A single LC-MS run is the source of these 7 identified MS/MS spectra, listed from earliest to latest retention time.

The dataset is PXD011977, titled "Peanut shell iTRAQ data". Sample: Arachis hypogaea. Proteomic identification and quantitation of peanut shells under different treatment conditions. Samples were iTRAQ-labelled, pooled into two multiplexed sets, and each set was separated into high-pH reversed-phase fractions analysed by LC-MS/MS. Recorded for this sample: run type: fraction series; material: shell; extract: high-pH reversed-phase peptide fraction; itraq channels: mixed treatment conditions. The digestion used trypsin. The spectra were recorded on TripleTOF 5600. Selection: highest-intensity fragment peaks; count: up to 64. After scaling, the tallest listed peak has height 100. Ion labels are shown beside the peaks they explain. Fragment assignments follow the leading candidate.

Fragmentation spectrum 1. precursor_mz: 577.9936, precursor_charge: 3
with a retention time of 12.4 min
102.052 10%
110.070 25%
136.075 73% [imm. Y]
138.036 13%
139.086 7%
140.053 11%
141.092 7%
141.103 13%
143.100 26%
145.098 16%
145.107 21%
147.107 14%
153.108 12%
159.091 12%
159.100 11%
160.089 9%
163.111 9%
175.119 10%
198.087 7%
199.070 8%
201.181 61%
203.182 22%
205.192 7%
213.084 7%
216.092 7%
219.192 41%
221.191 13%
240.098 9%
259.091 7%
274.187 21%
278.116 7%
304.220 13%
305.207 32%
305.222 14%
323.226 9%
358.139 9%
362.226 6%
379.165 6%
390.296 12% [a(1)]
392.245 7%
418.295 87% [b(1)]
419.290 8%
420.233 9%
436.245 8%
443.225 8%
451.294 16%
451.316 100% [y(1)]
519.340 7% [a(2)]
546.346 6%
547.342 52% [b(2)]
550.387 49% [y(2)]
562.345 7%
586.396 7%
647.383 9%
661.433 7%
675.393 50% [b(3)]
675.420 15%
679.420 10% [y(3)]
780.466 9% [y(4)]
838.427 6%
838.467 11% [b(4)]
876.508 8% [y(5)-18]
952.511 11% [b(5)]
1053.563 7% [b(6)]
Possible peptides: {"(+304.21)-IEQYNTEVK(+304.21)": "99%"}
Mods: an iTRAQ 8-plex tag on the N-terminus and an iTRAQ 8-plex tag on K9
Formula: C63[13C]14H126N18[15N]2O24
Calculated monoisotopic mass: 1730.9664 Da
Backbone bonds with an ion: 8 of 8

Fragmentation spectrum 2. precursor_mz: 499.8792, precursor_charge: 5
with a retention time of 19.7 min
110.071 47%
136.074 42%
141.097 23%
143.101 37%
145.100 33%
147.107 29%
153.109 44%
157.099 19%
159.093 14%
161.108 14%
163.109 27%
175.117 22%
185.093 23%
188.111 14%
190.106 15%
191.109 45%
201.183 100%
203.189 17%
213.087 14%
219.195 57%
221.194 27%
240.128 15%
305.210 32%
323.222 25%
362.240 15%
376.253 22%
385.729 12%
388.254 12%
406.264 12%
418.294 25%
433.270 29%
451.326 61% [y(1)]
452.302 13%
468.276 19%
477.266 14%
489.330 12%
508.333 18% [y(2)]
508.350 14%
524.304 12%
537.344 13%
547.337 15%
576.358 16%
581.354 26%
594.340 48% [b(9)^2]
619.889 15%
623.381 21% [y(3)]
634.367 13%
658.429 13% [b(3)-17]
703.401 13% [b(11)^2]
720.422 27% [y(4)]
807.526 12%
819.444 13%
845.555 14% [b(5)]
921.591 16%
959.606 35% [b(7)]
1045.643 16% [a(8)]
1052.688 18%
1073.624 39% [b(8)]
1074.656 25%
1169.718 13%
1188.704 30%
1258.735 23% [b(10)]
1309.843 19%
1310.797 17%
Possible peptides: {"(+304.21)-RLTLGGGNNAFPSVSPDGK(+304.21)": "99%"}
Mods: an iTRAQ 8-plex tag on the N-terminus and an iTRAQ 8-plex tag on K19
Formula: C95[13C]14H179N31[15N]2O33
Calculated monoisotopic mass: 2494.3753 Da
Backbone bonds with an ion: 10 of 18

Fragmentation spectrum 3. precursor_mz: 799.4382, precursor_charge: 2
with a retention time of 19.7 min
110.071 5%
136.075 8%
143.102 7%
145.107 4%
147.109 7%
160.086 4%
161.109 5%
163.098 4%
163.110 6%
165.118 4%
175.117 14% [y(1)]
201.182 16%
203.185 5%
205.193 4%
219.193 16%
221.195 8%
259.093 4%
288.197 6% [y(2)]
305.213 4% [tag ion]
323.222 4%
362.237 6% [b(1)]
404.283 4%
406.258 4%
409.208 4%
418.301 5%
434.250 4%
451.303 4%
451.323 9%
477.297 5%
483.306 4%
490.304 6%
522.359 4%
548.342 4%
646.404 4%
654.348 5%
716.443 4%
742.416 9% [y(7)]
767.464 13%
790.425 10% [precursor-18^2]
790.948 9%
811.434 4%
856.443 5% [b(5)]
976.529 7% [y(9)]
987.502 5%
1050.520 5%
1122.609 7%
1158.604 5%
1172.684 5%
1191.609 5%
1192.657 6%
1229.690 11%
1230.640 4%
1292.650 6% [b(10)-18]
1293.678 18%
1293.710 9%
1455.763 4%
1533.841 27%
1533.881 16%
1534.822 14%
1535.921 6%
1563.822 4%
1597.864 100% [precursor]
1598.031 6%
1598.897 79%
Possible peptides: {"(+304.21)-GM(+15.99)LSFPTQAGIR": "90%"}
Mods: an iTRAQ 8-plex tag on the N-terminus and oxidation on M2
Formula: C63[13C]7H116N19[15N]O20S
Calculated monoisotopic mass: 1596.8601 Da
Backbone bonds with an ion: 5 of 11
Source protein: Peptidase A1 domain-containing protein (Ahy_A08g041108, A0A445C1N1)

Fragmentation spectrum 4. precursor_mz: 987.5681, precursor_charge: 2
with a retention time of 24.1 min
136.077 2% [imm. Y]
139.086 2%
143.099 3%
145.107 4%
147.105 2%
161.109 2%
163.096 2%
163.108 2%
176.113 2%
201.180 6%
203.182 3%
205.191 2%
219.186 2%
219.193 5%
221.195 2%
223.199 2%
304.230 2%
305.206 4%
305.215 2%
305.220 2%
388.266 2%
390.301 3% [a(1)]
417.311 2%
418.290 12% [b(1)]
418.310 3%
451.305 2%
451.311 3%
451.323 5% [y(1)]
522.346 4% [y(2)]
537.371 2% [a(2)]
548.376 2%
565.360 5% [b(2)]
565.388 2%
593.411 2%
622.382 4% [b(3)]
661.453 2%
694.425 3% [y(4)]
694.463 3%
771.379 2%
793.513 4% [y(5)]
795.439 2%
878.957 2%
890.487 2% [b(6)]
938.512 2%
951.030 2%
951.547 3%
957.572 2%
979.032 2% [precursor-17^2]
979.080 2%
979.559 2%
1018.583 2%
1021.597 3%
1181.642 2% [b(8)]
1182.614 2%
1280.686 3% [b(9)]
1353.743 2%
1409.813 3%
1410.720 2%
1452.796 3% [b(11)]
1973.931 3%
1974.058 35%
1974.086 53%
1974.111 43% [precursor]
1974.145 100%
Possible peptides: {"(+304.21)-IFGPGNQYVTAAK(+304.21)": "90%"}
Mods: an iTRAQ 8-plex tag on the N-terminus and an iTRAQ 8-plex tag on K13
Formula: C77[13C]14H144N22[15N]2O24
Calculated monoisotopic mass: 1973.1196 Da
Backbone bonds with an ion: 8 of 12

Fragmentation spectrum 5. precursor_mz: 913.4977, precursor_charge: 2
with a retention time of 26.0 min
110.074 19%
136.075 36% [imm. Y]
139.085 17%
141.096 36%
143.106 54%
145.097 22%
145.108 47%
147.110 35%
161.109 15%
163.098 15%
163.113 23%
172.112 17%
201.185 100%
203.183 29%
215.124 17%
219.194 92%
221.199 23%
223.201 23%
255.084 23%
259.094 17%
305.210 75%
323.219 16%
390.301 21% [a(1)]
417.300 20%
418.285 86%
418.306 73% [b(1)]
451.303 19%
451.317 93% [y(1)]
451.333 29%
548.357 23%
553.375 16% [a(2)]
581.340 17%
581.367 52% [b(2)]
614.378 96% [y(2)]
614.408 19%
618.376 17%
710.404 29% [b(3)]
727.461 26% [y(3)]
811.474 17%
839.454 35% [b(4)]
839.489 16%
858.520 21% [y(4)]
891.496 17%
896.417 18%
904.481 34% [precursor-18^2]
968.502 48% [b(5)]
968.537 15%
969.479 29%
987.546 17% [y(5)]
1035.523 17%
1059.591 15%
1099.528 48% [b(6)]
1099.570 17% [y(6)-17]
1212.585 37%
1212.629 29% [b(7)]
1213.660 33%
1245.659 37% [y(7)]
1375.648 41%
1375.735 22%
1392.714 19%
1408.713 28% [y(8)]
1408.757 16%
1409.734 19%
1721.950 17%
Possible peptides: {"(+304.21)-LYEEEMIYK(+304.21)": "99%"}
Mods: an iTRAQ 8-plex tag on the N-terminus and an iTRAQ 8-plex tag on K9
Formula: C70[13C]14H132N16[15N]2O24S
Calculated monoisotopic mass: 1824.9793 Da
Backbone bonds with an ion: 8 of 8
Source protein: Omega-hydroxypalmitate O-feruloyl transferase (Ahy_B08g089022, A0A444XWG1)

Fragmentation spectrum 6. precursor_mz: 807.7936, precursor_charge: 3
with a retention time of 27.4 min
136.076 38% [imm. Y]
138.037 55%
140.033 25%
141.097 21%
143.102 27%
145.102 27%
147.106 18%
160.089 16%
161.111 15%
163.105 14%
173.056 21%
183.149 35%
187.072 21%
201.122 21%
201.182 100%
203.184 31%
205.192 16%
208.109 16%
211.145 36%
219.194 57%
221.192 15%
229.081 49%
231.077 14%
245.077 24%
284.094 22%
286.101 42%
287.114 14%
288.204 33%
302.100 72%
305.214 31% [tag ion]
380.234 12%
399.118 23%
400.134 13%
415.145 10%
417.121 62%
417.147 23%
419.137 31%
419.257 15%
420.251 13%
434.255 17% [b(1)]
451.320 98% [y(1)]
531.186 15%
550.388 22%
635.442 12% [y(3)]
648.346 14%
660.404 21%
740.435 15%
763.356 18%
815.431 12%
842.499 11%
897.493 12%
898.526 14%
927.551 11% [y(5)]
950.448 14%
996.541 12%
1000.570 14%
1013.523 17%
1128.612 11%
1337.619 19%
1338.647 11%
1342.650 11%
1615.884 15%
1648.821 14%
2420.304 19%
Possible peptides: {"(+304.21)-EVDDADK(+304.21)LYEAIK(+304.21)": "90%"}
Mods: an iTRAQ 8-plex tag on the N-terminus, an iTRAQ 8-plex tag on K7 and an iTRAQ 8-plex tag on K13
Formula: C87[13C]21H177N24[15N]3O34
Calculated monoisotopic mass: 2420.3567 Da
Backbone bonds with an ion: 4 of 12
Source protein: monodehydroascorbate reductase (NADH) (Ahy_A02g005596, A0A445E7N6)

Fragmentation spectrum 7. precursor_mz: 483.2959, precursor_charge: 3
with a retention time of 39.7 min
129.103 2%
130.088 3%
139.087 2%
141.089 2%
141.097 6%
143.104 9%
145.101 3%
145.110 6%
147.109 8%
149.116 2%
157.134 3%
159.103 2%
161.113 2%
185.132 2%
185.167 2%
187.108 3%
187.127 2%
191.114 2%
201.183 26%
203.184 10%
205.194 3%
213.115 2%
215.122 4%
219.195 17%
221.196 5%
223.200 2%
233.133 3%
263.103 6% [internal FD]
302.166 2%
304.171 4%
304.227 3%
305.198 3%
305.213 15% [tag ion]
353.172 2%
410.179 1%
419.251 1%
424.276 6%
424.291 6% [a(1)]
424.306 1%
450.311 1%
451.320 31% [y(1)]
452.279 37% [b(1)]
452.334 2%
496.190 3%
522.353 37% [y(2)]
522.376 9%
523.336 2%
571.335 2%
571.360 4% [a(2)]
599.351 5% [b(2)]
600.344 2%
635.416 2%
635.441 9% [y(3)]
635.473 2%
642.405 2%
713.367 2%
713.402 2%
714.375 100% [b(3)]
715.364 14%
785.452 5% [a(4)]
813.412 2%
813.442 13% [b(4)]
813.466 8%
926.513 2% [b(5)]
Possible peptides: {"(+304.21)-FFDVLAK(+304.21)": "99%"}
Mods: an iTRAQ 8-plex tag on the N-terminus and an iTRAQ 8-plex tag on K7
Formula: C56[13C]14H110N14[15N]2O16
Calculated monoisotopic mass: 1446.8696 Da
Backbone bonds with an ion: 6 of 6